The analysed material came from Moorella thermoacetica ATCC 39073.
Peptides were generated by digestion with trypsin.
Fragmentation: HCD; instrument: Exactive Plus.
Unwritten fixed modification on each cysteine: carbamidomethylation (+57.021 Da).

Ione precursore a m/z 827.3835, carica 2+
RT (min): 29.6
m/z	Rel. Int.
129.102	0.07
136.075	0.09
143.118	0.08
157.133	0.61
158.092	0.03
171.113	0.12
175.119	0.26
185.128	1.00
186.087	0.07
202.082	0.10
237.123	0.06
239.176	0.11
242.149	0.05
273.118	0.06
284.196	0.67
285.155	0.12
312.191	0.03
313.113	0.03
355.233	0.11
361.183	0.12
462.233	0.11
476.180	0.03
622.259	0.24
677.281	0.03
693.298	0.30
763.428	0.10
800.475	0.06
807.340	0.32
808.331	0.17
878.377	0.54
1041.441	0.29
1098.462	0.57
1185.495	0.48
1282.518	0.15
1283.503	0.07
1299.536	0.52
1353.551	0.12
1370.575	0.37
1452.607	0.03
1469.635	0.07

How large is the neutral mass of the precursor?
That works out to 1652.752 Da: (m/z − 1.00728) × 2.

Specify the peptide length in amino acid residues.
The peptide has 16 residues.

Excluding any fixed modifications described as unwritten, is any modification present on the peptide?
No, none to report.

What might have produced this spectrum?
1) AIVANSGYANACTGER [99%]

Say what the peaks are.
136.08 Y immonium | 143.12 internal VA-CO | 157.13 a(2) | 158.09 y(1)-NH3 | 171.11 internal VA | 175.12 y(1) | 185.13 b(2) | 186.09 internal AN | 202.08 internal NS | 273.12 internal ANS | 284.20 b(3) | 285.16 internal VAN | 355.23 b(4) | 361.18 y(3) | 462.23 y(4) | 622.26 y(5) | 677.28 y(13)-NH3²⁺ | 693.30 y(6) | 807.34 y(7) | 878.38 y(8) | 1041.44 y(9) | 1098.46 y(10) | 1185.50 y(11) | 1282.52 y(12)-NH3 | 1299.54 y(12) | 1353.55 y(13)-NH3 | 1370.58 y(13) | 1452.61 y(14)-NH3 | 1469.64 y(14)

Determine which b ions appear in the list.
b2, b3 and b4.

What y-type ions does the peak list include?
y1, y3, y4, y5, y6, y7, y8, y9, y10, y11, y12, y13 and y14.